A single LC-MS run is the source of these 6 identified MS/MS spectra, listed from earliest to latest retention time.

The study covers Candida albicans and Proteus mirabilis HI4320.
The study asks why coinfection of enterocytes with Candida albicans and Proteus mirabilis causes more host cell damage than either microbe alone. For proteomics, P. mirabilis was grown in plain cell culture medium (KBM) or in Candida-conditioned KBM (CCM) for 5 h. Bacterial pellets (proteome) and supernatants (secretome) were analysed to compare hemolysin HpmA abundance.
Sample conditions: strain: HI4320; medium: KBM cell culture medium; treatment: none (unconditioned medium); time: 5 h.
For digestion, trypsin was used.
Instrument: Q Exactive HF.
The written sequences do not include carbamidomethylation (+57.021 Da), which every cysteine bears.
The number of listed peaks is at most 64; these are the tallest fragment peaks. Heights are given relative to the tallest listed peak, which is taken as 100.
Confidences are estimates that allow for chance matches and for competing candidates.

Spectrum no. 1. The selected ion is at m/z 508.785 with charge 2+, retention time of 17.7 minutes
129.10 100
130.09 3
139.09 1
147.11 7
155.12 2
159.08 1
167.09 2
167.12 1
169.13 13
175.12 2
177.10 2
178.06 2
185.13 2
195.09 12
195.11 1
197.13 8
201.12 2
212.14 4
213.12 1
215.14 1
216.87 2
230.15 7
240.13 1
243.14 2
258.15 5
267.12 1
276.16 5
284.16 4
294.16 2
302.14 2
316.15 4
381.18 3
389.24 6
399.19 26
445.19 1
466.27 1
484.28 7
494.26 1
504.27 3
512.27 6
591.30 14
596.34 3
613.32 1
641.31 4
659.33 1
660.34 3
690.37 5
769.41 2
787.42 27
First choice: TKPVSDIEK, 0.99
Modifications: none
Backbone bonds with an ion: 6 of 8
Neutral mass: 1015.555 Da
Order not fixed by the main ion series: T1-K2, S5-D6
Ions assigned: 129.10 (y1-H2O), 130.09 (y1-NH3), 147.11 (y1), 212.14 (b2-H2O), 213.12 (b2-NH3), 230.15 (b2), 258.15 (y2-H2O), 276.16 (y2), 284.16 (int. PVS), 302.14 (int. VSD), 316.15 (int. SDI), 389.24 (y3), 399.19 (int. PVSD), 445.19 (int. SDIE), 512.27 (int. PVSDI), 591.30 (y5), 641.31 (int. PVSDIE), 690.37 (y6), 769.41 (y7-H2O), 787.42 (y7)

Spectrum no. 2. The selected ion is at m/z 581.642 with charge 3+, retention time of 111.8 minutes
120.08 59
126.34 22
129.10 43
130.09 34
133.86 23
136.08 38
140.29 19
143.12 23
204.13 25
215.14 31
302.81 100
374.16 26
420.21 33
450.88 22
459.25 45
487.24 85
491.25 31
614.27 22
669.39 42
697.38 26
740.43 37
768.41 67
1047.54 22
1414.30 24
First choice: RGCLPIALEEIATDGK, 0.90
Modifications: only the fixed ones
Backbone bonds with an ion: 7 of 15
Neutral mass: 1741.904 Da
Order not fixed by the main ion series: R1-C3, P5-I6, L8-I11, T13-D14, G15-K16
Ions assigned: 129.10 (y1-H2O), 130.09 (y1-NH3), 204.13 (y2), 374.16 (b3), 420.21 (y4), 459.25 (a4), 487.24 (b4), 491.25 (y5), 697.38 (b6), 740.43 (a7), 768.41 (b7)

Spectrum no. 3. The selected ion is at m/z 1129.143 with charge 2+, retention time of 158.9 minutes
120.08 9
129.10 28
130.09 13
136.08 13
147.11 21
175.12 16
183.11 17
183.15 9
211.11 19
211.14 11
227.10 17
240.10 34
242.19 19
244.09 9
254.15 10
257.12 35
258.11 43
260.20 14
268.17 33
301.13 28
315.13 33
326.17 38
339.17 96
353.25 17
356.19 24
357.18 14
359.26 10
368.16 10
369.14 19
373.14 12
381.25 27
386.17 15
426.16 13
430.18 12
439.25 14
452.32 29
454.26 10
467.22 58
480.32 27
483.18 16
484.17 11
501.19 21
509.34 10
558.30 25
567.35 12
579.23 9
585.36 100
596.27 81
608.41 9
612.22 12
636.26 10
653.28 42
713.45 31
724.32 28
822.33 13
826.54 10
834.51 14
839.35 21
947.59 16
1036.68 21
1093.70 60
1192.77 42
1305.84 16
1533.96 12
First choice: (pyro)-QVQQEGADLIVGPLLKPEVIK, 0.99
Modifications: cyclisation to pyroglutamate on the N-terminus
Backbone bonds with an ion: 17 of 20
Neutral mass: 2256.271 Da
Order not fixed by the main ion series: Q1-V2, P13-L14, P17-E18
Ions assigned: 129.10 (y1-H2O), 130.09 (y1-NH3), 147.11 (y1), 183.11 (a2), 183.15 (int. PL-CO), 211.11 (b2), 211.14 (int. PL), 227.10 (int. PE), 240.10 (int. QE-H2O), 242.19 (y2-H2O), 244.09 (int. GAD), 254.15 (int. VGP), 257.12 (int. QQ), 258.11 (int. QE), 260.20 (y2), 268.17 (int. GPL), 315.13 (int. QEG), 326.17 (int. PEV), 339.17 (b3), 356.19 (int. VQQ), 357.18 (int. GADL), 359.26 (y3), 368.16 (int. QQE-H2O), 373.14 (int. EGAD), 381.25 (int. GPLL), 386.17 (int. QQE), 439.25 (int. PEVI), 452.32 (int. PLLK), 454.26 (int. KPEV), 467.22 (b4), 567.35 (y5-H2O), 585.36 (y5), 596.27 (b5), 636.26 (b6-NH3), 653.28 (b6), 713.45 (y6), 724.32 (b7), 822.33 (b8-NH3), 826.54 (y7), 839.35 (b8), 1036.68 (y9), 1093.70 (y10), 1192.77 (y11), 1305.84 (y12), 1533.96 (y14)

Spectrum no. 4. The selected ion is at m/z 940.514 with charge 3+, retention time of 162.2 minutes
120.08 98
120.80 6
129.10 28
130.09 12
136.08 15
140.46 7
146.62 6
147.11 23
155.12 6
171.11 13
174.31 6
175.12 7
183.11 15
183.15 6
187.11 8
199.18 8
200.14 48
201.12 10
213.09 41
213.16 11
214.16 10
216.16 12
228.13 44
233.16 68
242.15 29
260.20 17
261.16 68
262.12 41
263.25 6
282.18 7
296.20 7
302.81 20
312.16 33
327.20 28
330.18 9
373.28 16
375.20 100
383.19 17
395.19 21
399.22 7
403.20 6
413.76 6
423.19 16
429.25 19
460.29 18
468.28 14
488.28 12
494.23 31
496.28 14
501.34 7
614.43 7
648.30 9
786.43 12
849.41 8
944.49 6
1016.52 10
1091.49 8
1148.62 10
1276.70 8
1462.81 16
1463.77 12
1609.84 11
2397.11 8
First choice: LFNLVQPDVALFGEKDYQQLQIIK, 0.90
Modifications: none
Backbone bonds with an ion: 11 of 23
Neutral mass: 2818.520 Da
Order not fixed by the main ion series: L1-F2, V5-L11, G13-K15, D16-Q19
Ions assigned: 120.08 (imm F), 129.10 (y1-H2O), 130.09 (y1-NH3), 136.08 (imm Y), 147.11 (y1), 233.16 (a2), 260.20 (y2), 261.16 (b2), 312.16 (int. PDV), 327.20 (int. NLV), 373.28 (y3), 375.20 (b3), 383.19 (int. PDVA), 399.22 (int. DVAL), 460.29 (a4), 488.28 (b4), 496.28 (int. PDVAL), 501.34 (y4), 614.43 (y5), 1148.62 (y9), 1462.81 (y12), 1609.84 (y13)

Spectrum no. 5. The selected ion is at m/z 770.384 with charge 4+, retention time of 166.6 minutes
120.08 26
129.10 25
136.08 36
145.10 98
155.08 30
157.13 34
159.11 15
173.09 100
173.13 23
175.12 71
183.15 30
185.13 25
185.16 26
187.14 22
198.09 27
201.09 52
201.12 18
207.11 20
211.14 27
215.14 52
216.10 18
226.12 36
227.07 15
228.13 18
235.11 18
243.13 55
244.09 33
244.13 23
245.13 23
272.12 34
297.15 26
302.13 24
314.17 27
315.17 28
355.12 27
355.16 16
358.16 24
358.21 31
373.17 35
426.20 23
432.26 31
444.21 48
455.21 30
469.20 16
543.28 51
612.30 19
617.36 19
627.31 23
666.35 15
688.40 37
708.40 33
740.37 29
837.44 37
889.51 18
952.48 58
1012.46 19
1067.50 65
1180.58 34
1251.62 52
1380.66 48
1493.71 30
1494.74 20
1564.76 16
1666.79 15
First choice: TAEAAVQSVIEDQATALEALDDEYLKER, 0.99
Modifications: none
Backbone bonds with an ion: 15 of 27
Neutral mass: 3077.507 Da
Order not fixed by the main ion series: T1-A2, Q7-T15, A16-L17, Y24-L25, K26-E27
Ions assigned: 136.08 (imm Y), 145.10 (a2), 155.08 (b2-H2O), 157.13 (int. AL-CO), 173.09 (b2), 175.12 (y1), 185.13 (int. AL), 198.09 (int. QS-H2O), 201.09 (int. AE), 215.14 (int. IE-CO), 216.10 (int. QS), 226.12 (int. ATA-H2O), 228.13 (int. VQ), 243.13 (int. IE), 244.09 (int. DQ), 244.13 (int. ATA), 272.12 (int. AEA), 297.15 (int. VQS-H2O), 302.13 (b3), 314.17 (int. ALE), 315.17 (int. VQS), 355.16 (b4-H2O), 358.16 (int. IED), 373.17 (b4), 426.20 (b5-H2O), 432.26 (y3), 444.21 (b5), 543.28 (b6), 708.40 (y5), 740.37 (b8-H2O), 837.44 (y6), 952.48 (y7), 1067.50 (y8), 1180.58 (y9), 1251.62 (y10), 1380.66 (y11), 1564.76 (y13)

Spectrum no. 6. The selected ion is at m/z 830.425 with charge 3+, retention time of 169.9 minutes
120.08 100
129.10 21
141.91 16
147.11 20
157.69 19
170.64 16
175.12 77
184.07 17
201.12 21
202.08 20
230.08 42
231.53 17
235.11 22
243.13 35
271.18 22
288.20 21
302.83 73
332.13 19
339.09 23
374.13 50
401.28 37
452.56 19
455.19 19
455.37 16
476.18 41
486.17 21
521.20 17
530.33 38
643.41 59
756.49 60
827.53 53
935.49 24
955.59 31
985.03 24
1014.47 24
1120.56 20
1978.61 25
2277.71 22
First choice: GSNDFVTNVDREAEQAIIEIIR, 0.99
Modifications: none
Backbone bonds with an ion: 11 of 21
Neutral mass: 2488.253 Da
Order not fixed by the main ion series: G1-D4, T7-E14
Ions assigned: 120.08 (imm F), 175.12 (y1), 184.07 (int. SN-H2O), 201.12 (int. VT), 202.08 (int. SN), 230.08 (int. ND), 243.13 (int. IE), 271.18 (y2-NH3), 288.20 (y2), 374.13 (b4), 401.28 (y3), 521.20 (b5), 530.33 (y4), 643.41 (y5), 756.49 (y6), 827.53 (y7), 935.49 (y16^2), 955.59 (y8), 985.03 (y17^2)